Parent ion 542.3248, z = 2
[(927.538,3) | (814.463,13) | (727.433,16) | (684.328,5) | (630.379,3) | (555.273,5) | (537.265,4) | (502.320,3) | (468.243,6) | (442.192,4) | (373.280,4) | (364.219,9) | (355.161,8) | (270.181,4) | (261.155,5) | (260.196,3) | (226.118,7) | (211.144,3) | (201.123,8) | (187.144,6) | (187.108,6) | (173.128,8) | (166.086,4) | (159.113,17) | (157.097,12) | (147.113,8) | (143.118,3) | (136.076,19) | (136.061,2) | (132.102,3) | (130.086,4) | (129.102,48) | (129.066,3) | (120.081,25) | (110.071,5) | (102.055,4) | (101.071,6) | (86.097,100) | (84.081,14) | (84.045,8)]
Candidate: GVISPQELLK
Match confidence: 0.99
Modifications: none
Molecular formula: C49H86N12O15
Calculated monoisotopic mass: 1082.6336 Da
Share of listed intensity explained: 72%
Bonds covered: 8 of 9
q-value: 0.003
Protein: mRNA-decapping enzyme 1B (DCP1B, Q8IZD4)
Organism: Homo sapiens
Measured neutral mass: 1082.635 Da
Peak identities: {"imm E-H2O": 84.045, "imm K-NH3": 84.081, "imm L/I": 86.097, "imm Q": 101.071, "imm E": 102.055, "a2": 129.102, "y1-NH3": 130.086, "y1": 147.113, "b2": 157.097, "int. IS-CO": 173.128, "int. IS": 201.123, "int. PQ": 226.118, "y2": 260.196, "b3": 270.181, "int. PQE": 355.161, "y6++": 364.219, "y3": 373.280, "int. SPQE": 442.192, "int. PQEL": 468.243, "y4": 502.320, "y5": 630.379, "y6": 727.433, "y7": 814.463}

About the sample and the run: The analysed material came from Homo sapiens. Conditions of this sample: material: kidney tumour tissue; clinical group: renal cell carcinoma; extract: HLA class I immunopeptides (W6/32 immunoprecipitation); fraction: 6. Note that the peptides were measured with no protease digestion. Instrument used: Q Exactive HF.